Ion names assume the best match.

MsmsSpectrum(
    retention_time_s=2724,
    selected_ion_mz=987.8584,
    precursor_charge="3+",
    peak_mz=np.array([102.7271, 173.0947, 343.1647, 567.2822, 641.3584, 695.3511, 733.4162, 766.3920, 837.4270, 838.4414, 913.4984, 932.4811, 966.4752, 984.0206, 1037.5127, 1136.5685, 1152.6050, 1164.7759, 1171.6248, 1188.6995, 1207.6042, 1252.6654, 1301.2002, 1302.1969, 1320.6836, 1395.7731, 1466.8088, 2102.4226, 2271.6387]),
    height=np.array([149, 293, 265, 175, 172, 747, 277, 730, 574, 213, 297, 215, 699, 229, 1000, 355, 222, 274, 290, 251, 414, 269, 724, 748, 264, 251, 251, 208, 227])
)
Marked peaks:
567.2822  y5
695.3511  y7 +GA
766.3920  y8 +A
837.4270  y9 +A
966.4752  y10 +E
1037.5127  y11 +A
1136.5685  y12 +V
1207.6042  y13 +A
1320.6836  y14 +L
1252.6654  y24++
1301.2002  y25++ +P
173.0947  b2 +AT
913.4984  b17++
343.1647  b4-H2O
Top candidate: ATTSPYGNLERPLQLLAVAEAAGATYGAR (strong)
Modified residues: none | Formula: C130H209N37O42 | Bond coverage: 12 of 28 | From protein: 2-oxoglutarate synthase subunit KorB (DEACI_2106, A0A8S0W836) | Position in protein: 143-171 | Observed mass: 2960.553 Da | Order not shown by the fragments: A1-T2, T3-S4, Y6-L15, G23-A24, T25-R29

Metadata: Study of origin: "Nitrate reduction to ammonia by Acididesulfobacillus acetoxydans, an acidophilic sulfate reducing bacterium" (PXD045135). Sample source (organism): Acididesulfobacillus acetoxydans. Sample conditions: strain: DSM 29876; material: cells; medium: anoxic basal medium with glycerol and yeast extract; time: mid-exponential phase; treatment: nitrate as electron acceptor (20 mM nitrate). Enzyme used for proteolysis: trypsin. Instrument and fragmentation method: Orbitrap Exploris 480, HCD.